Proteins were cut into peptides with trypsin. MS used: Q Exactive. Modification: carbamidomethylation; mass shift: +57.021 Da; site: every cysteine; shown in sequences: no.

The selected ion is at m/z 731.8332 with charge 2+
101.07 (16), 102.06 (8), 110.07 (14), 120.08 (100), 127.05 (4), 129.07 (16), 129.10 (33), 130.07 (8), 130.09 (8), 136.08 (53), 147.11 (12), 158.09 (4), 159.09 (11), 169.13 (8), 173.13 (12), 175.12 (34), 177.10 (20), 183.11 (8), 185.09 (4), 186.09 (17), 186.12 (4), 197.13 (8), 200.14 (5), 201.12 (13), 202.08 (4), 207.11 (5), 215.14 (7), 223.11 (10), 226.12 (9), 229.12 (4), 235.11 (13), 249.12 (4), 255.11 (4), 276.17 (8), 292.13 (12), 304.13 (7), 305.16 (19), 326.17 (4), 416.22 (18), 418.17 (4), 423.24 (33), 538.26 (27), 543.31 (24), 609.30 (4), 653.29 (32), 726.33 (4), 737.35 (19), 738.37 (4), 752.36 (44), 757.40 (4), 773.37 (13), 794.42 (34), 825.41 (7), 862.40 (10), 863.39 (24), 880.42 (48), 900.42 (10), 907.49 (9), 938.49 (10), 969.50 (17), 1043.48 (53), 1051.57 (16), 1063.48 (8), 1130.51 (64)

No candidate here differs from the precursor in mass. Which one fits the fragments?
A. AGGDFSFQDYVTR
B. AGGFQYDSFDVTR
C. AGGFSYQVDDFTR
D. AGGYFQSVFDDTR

Candidate C, AGGFSYQVDDFTR.

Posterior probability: 0.99
Labelled peaks:
* 175.12 = y1+
* 276.17 = y2+
* 423.24 = y3+
* 538.26 = y4+
* 653.29 = y5+
* 752.36 = y6+
* 880.42 = y7+
* 1043.48 = y8+
* 1130.51 = y9+
* 129.07 = b2+
* 186.09 = b3+
* 862.40 = y7-H2O+
* 863.39 = y7-NH3+
* 101.07 = a2+
* 158.09 = a3+
* 207.11 = internal FS-CO
* 235.11 = internal FS
* 249.12 = internal FT
* 292.13 = internal YQ
* 120.08 = immonium F
* 136.08 = immonium Y